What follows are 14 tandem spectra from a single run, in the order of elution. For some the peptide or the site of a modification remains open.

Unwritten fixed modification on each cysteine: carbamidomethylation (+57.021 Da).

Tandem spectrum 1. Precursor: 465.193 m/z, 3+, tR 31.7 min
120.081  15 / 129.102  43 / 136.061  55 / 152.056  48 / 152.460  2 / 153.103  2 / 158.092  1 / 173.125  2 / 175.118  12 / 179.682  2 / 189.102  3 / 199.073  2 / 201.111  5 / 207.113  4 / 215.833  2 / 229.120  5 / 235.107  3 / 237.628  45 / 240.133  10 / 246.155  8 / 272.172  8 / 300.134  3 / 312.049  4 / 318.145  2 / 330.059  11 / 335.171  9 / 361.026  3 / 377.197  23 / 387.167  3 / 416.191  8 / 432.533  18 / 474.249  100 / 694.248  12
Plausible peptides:
* SFT[+79.9663]CSEKPMAR 45%
* SFTCS[+79.9663]EKPMAR 45%
* S[+79.9663]FTCSEKPMAR 10%
The fragments leave the site open.
Organism: Homo sapiens
Peak annotations for the first candidate: 175.118 = y1; 246.155 = y2; 377.197 = y3; 189.102 = y3^2+; 474.249 = y4; 237.628 = y4^2+; 235.107 = b2; 158.092 = y1-NH3; 318.145 = b3-H3PO4; 694.248 = b6-H3PO4; 207.113 = a2; 432.533 = prec-H3PO4^3+; 120.081 = imm(F)

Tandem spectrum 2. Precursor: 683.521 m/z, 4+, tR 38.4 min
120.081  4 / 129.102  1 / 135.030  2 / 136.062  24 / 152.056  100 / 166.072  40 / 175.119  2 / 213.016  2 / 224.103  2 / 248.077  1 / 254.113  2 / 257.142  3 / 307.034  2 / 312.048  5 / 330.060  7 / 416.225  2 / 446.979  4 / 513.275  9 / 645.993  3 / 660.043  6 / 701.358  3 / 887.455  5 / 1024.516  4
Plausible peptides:
* ATS[+79.9663]PSSSVS[+79.9663]GDFDDGHHSVSTPGPSR 10%
* ATS[+79.9663]PSSS[+79.9663]VSGDFDDGHHSVSTPGPSR 10%
* ATS[+79.9663]PSS[+79.9663]SVSGDFDDGHHSVSTPGPSR 10%
* ATS[+79.9663]PS[+79.9663]SSVSGDFDDGHHSVSTPGPSR 5%
The fragments leave the site open.
Peak annotations for the first candidate: 175.119 = y1; 416.225 = y4; 513.275 = y5; 257.142 = y5^2+; 701.358 = y7; 887.455 = y9; 1024.516 = y10; 120.081 = imm(F)

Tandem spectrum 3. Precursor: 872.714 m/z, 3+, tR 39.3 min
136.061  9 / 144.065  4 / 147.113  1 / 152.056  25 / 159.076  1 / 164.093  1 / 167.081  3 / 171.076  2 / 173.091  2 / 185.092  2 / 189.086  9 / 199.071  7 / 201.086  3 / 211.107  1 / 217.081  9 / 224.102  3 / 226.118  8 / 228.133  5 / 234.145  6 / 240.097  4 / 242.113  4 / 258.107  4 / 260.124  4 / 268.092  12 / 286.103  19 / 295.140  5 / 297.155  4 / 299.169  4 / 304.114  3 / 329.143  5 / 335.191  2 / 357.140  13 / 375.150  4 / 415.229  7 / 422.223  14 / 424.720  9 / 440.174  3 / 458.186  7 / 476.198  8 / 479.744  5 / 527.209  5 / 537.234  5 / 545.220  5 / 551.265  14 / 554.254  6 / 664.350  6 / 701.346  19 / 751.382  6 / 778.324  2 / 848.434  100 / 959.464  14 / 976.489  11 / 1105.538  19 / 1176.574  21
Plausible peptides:
* DTSATSQSVNGS[+79.9663]PQAEQPSLESTSK 90%
* DTSATSQS[+79.9663]VNGSPQAEQPSLESTSK 5%
The fragments leave the site open.
PTMs: phosphorylation on S12 | Matched intensity: 81% | Cleavages seen: 17 of 24 | Organism: Homo sapiens
Peak annotations for the first candidate: 147.113 = y1; 234.145 = y2; 335.191 = y3; 422.223 = y4; 551.265 = y5; 664.350 = y6; 751.382 = y7; 848.434 = y8; 424.720 = y8^2+; 976.489 = y9; 1105.538 = y10; 1176.574 = y11; 701.346 = y13^2+; 217.081 = b2; 304.114 = b3; 375.150 = b4; 476.198 = b5; 778.324 = b8; 959.464 = y9-NH3; 479.744 = y9-H2O^2+; 199.071 = b2-H2O; 286.103 = b3-H2O; 357.140 = b4-H2O; 458.186 = b5-H2O; 545.220 = b6-H2O; 189.086 = a2; 159.076 = internal SA; 167.081 = internal PS-H2O; 173.091 = internal AT; 185.092 = internal PS; 201.086 = internal AE; 226.118 = internal PQ; 240.097 = internal EQ-H2O; 242.113 = internal TSA-H2O; 258.107 = internal EQ; 260.124 = internal TSA; 297.155 = internal PQA; 329.143 = internal QAE; 554.254 = internal PQAEQ

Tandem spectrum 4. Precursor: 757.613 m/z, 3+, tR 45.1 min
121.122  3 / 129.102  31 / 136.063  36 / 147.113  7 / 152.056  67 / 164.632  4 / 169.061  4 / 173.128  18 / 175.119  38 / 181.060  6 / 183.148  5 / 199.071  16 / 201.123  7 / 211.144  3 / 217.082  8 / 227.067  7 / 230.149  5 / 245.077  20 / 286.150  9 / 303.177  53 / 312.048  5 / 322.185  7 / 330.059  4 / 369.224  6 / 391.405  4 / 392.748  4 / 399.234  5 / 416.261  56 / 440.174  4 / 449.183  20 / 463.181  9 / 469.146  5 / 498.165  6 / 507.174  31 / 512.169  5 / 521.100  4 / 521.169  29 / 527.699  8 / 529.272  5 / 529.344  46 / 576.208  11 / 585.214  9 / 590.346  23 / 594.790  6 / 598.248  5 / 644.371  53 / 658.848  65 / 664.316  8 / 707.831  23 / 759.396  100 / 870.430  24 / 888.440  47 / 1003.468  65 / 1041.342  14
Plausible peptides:
* KTSS[+79.9663]DDES[+79.9663]EEDEDDLLQR 35%
* KTS[+79.9663]SDDES[+79.9663]EEDEDDLLQR 35%
* KTS[+79.9663]S[+79.9663]DDESEEDEDDLLQR 20%
The fragments leave the site open.
Organism: Homo sapiens
Peak annotations for the first candidate: 175.119 = y1; 303.177 = y2; 416.261 = y3; 529.344 = y4; 644.371 = y5; 759.396 = y6; 888.440 = y7; 1003.468 = y8; 230.149 = b2; 286.150 = y2-NH3; 399.234 = y3-NH3; 870.430 = y7-H2O; 1041.342 = b9-H3PO4; 521.169 = b9-H3PO4^2+; 217.082 = internal DE-CO; 227.067 = internal DE-H2O; 245.077 = internal DE

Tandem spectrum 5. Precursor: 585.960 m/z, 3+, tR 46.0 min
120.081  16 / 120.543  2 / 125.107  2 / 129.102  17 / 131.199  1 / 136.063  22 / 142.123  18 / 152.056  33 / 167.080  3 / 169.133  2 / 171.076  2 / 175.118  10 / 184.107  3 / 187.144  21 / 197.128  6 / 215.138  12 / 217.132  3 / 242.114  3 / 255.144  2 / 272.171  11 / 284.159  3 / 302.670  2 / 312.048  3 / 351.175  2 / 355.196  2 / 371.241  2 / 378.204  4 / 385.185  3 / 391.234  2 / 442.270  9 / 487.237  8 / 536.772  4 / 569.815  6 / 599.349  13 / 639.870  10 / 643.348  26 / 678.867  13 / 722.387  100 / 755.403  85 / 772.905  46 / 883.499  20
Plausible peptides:
* ITSAFS[+79.9663]SVKPSEAVPR 70%
* ITSAFSS[+79.9663]VKPSEAVPR 30%
The fragments leave the site open.
Organism: Homo sapiens
Peak annotations for the first candidate: 175.118 = y1; 272.171 = y2; 371.241 = y3; 442.270 = y4; 755.403 = y7; 378.204 = y7^2+; 883.499 = y8; 215.138 = b2; 255.144 = y2-NH3; 569.815 = y11-H3PO4^2+; 643.348 = y12-H3PO4^2+; 678.867 = y13-H3PO4^2+; 722.387 = y14-H3PO4^2+; 772.905 = y15-H3PO4^2+; 197.128 = b2-H2O; 284.159 = b3-H2O; 355.196 = b4-H2O; 187.144 = a2; 120.081 = imm(F)

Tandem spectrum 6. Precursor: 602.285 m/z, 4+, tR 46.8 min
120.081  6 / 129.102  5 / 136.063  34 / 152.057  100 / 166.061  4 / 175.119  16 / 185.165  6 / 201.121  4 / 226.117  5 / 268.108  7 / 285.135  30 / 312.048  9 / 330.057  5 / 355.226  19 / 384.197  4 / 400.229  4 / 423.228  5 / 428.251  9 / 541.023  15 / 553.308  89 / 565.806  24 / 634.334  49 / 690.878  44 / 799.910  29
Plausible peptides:
* FHVGS[+79.9663]AESMLHVRPGGYTPQR 85%
PTMs: phosphorylation on S5 | Matched intensity: 41% | Cleavages seen: 7 of 20 | Organism: Homo sapiens
Peak annotations: 175.119 = y1; 400.229 = y3; 565.806 = y10^2+; 634.334 = y11^2+; 423.228 = y11^3+; 690.878 = y12^2+; 799.910 = y14^2+; 285.135 = b2; 226.117 = internal PQ; 120.081 = imm(F)

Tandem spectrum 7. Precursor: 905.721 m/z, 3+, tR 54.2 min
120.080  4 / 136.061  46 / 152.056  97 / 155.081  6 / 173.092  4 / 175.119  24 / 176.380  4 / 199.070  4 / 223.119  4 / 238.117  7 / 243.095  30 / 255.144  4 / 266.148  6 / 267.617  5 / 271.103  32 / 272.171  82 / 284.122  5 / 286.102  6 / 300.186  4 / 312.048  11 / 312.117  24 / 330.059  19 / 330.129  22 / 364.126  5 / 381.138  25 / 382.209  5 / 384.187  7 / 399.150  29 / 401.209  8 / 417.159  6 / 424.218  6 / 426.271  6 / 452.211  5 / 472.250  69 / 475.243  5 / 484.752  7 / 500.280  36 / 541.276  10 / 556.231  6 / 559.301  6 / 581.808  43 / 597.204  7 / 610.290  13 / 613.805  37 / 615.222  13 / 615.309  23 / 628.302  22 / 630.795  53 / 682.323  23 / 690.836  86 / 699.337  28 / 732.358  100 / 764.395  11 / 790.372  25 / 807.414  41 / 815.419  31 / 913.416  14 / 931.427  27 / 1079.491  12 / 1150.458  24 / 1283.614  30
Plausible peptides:
* S[+79.9663]NSIDGSNVTVT[+79.9663]PGPGEQTVDVEPR 45%
* SNS[+79.9663]IDGSNVTVT[+79.9663]PGPGEQTVDVEPR 20%
* SNSIDGS[+79.9663]NVTVT[+79.9663]PGPGEQTVDVEPR 15%
* SNSIDGSNVT[+79.9663]VT[+79.9663]PGPGEQTVDVEPR 5%
The fragments leave the site open.
Organism: Homo sapiens
Peak annotations for the first candidate: 175.119 = y1; 272.171 = y2; 401.209 = y3; 500.280 = y4; 615.309 = y5; 815.419 = y7; 472.250 = y8^2+; 613.805 = y11^2+; 1283.614 = y12; 690.836 = y13^2+; 255.144 = y2-NH3; 682.323 = y13-NH3^2+; 732.358 = y14-H3PO4^2+; 271.103 = b3-H3PO4; 384.187 = b4-H3PO4; 556.231 = b6-H3PO4; 155.081 = internal PG; 284.122 = internal PGE

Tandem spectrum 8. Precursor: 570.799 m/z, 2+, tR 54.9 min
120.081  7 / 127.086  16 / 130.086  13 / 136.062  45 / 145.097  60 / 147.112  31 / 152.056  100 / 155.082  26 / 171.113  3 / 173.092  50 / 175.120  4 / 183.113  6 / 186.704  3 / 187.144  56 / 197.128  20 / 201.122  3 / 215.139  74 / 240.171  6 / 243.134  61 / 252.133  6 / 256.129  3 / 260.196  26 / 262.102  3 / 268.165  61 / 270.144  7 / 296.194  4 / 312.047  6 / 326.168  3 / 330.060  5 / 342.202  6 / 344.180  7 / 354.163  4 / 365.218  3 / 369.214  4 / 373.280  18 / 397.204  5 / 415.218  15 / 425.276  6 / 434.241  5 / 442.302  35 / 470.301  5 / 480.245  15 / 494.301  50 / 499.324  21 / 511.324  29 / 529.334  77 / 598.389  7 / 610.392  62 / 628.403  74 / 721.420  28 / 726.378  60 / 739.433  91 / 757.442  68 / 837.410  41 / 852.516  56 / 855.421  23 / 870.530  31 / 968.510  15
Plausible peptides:
* ATLEVSS[+79.9663]IIK 90%
* ATLEVS[+79.9663]SIIK 5%
The fragments leave the site open.
PTMs: phosphorylation on S7 | Matched intensity: 61% | Cleavages seen: 6 of 9 | Organism: Homo sapiens
Peak annotations for the first candidate: 147.112 = y1; 260.196 = y2; 373.280 = y3; 726.378 = y6; 855.421 = y7; 968.510 = y8; 173.092 = b2; 415.218 = b4; 130.086 = y1-NH3; 442.302 = y4-H3PO4; 529.334 = y5-H3PO4; 628.403 = y6-H3PO4; 757.442 = y7-H3PO4; 837.410 = y7-H2O; 870.530 = y8-H3PO4; 155.082 = b2-H2O; 268.165 = b3-H2O; 397.204 = b4-H2O; 145.097 = a2; 187.144 = internal TL-CO; 197.128 = internal TL-H2O; 215.139 = internal TL; 243.134 = internal LE; 326.168 = internal TLE-H2O; 342.202 = internal LEV; 344.180 = internal TLE

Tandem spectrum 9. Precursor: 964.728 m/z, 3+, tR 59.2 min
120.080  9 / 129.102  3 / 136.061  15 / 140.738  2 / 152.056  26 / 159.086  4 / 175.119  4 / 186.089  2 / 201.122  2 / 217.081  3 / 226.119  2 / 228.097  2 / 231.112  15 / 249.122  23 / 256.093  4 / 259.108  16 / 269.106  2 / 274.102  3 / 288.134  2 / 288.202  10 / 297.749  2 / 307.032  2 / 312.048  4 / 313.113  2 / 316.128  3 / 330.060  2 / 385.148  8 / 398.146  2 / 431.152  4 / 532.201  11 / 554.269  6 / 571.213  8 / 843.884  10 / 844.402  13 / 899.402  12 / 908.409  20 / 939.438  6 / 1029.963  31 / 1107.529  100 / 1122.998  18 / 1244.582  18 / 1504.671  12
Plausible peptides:
* EFGDTGEGWET[+79.9663]VEMHPAYTEEELR 90%
PTMs: phosphorylation on T11 | Matched intensity: 71% | Cleavages seen: 6 of 23 | Organism: Homo sapiens
Peak annotations: 175.119 = y1; 288.202 = y2; 939.438 = y7; 1107.529 = y9; 554.269 = y9^2+; 1244.582 = y10; 1504.671 = y12; 843.884 = y14-H3PO4^2+; 908.409 = y15-H3PO4^2+; 1029.963 = y17-H3PO4^2+; 1122.998 = y19-H3PO4^2+; 259.108 = b2-H2O; 316.128 = b3-H2O; 431.152 = b4-H2O; 532.201 = b5-H2O; 249.122 = a2; 217.081 = internal DT; 256.093 = internal GDT-H2O; 269.106 = internal MH; 274.102 = internal GDT; 398.146 = internal EMH; 120.080 = imm(F)

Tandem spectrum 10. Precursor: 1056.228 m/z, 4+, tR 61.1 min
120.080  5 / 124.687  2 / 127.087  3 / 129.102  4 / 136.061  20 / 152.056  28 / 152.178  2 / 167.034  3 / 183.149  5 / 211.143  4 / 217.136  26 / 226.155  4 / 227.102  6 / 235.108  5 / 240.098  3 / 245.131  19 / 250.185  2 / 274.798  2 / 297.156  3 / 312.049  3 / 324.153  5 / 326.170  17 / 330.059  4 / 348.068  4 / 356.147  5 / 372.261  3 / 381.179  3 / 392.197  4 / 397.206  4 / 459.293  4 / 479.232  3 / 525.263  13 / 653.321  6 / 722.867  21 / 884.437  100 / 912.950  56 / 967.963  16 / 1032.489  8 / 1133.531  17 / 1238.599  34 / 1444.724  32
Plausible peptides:
* MLFSPEEMDLS[+79.9663]QEQPLDAQQGPPEPAQESLSGSESKPK 50%
* MLFS[+79.9663]PEEMDLSQEQPLDAQQGPPEPAQESLSGSESKPK 10%
The fragments leave the site open.
Peak annotations for the first candidate: 372.261 = y3; 459.293 = y4; 1444.724 = y14; 722.867 = y14^2+; 525.263 = y15^3+; 884.437 = y17^2+; 912.950 = y18^2+; 245.131 = b2; 392.197 = b3; 479.232 = b4; 129.102 = y1-H2O; 226.155 = y2-H2O; 967.963 = y19-H2O^2+; 1032.489 = y20-NH3^2+; 217.136 = a2; 183.149 = internal PL-CO; 211.143 = internal PL; 227.102 = internal PE; 235.108 = internal FS; 297.156 = internal PAQ; 324.153 = internal PPE; 326.170 = internal PLD; 356.147 = internal PEE; 381.179 = internal GPPE; 397.206 = internal PLDA; 653.321 = internal PLDAQQ; 120.080 = imm(F)

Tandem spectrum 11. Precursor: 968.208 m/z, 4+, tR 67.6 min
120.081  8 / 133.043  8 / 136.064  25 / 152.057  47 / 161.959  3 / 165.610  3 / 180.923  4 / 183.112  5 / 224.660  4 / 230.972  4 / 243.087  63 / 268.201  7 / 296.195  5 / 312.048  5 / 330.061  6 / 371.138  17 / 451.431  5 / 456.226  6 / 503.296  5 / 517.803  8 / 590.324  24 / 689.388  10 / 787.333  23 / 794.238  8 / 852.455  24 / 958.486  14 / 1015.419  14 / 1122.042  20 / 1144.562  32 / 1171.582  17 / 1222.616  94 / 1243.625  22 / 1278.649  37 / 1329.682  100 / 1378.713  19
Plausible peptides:
* LS[+79.9663]LCEDSPMVTLTVDNVHLEHGVVYEYVSTAGVR 55%
* LSLCEDS[+79.9663]PMVTLTVDNVHLEHGVVYEYVSTAGVR 35%
The fragments leave the site open.
Organism: Homo sapiens
Peak annotations for the first candidate: 503.296 = y5; 590.324 = y6; 689.388 = y7; 852.455 = y8; 1144.562 = y10; 1243.625 = y11; 958.486 = y17^2+; 1222.616 = y22^2+; 1329.682 = y24^2+; 183.112 = b2-H3PO4; 296.195 = b3-H3PO4; 456.226 = b4-H3PO4; 787.333 = b7-H3PO4; 1015.419 = b9-H3PO4; 133.043 = imm(C(cam))

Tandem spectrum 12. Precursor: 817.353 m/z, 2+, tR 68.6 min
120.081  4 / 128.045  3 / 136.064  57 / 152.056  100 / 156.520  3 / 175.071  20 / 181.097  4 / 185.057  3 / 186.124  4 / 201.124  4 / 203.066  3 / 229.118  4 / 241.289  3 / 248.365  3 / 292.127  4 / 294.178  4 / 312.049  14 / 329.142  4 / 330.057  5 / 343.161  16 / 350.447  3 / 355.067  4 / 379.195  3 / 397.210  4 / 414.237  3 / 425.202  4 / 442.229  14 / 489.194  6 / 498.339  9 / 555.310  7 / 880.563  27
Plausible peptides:
* LDNVLLDTYQDASS[+79.9663] 55%
* LDNVLLDTYQDAS[+79.9663]S 20%
* LDNVLLDTY[+79.9663]QDASS 5%
* LDNVLLDT[+79.9663]YQDASS 5%
The fragments leave the site open.
Organism: Homo sapiens
Peak annotations for the first candidate: 229.118 = b2; 343.161 = b3; 442.229 = b4; 555.310 = b5; 175.071 = y2-H3PO4; 489.194 = y5-H3PO4; 425.202 = b4-NH3; 201.124 = a2; 414.237 = a4

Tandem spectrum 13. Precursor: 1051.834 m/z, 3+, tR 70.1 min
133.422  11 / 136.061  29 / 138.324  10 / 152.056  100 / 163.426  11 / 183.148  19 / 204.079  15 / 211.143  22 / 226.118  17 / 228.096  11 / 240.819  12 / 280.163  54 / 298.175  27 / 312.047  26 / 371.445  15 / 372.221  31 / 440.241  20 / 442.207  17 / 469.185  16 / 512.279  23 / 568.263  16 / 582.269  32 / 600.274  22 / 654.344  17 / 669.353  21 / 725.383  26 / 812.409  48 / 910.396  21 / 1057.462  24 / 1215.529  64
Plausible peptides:
* CAPLSAPTSAAASPLSAAAATAASFSAAAAS[+79.9663]PQK 60%
Peak annotations: 372.221 = y3; 910.396 = y9; 1057.462 = y10; 1215.529 = y12; 442.207 = b4; 600.274 = b6; 512.279 = y5-H3PO4; 725.383 = y8-H3PO4; 582.269 = b6-H2O; 204.079 = a2; 280.163 = internal PLS-H2O; 298.175 = internal PLS

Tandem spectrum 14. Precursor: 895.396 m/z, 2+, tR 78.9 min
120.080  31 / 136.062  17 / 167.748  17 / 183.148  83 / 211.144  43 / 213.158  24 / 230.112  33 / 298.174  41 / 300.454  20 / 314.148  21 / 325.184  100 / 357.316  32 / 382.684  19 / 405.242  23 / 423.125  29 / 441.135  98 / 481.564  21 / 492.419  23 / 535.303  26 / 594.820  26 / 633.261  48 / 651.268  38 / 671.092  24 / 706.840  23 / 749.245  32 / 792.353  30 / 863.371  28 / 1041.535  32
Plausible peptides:
* VLTQMGSPLNPIS[+79.9663]S[+79.9663]VS 30%
* VLTQMGSPLNPISS[+79.9663]VS[+79.9663] 20%
* VLTQMGSPLNPIS[+79.9663]SVS[+79.9663] 10%
The fragments leave the site open.
Peak annotations for the first candidate: 749.245 = y6; 213.158 = b2; 1041.535 = b10; 441.135 = y4-H3PO4; 651.268 = y6-H3PO4; 298.174 = internal SPL

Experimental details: organism=Homo sapiens. Proteomic and phosphoproteomic profiling of a panel of AML, esophageal and hepatocellular carcinoma cell lines, each grown in three independent cultures, to train a machine learning model that ranks anti-cancer drugs by efficacy. Runs are basal profiles without drug treatment. Conditions of this sample: material: cancer cell line. The enzyme used for digestion was trypsin. Which instrument? Q Exactive Plus.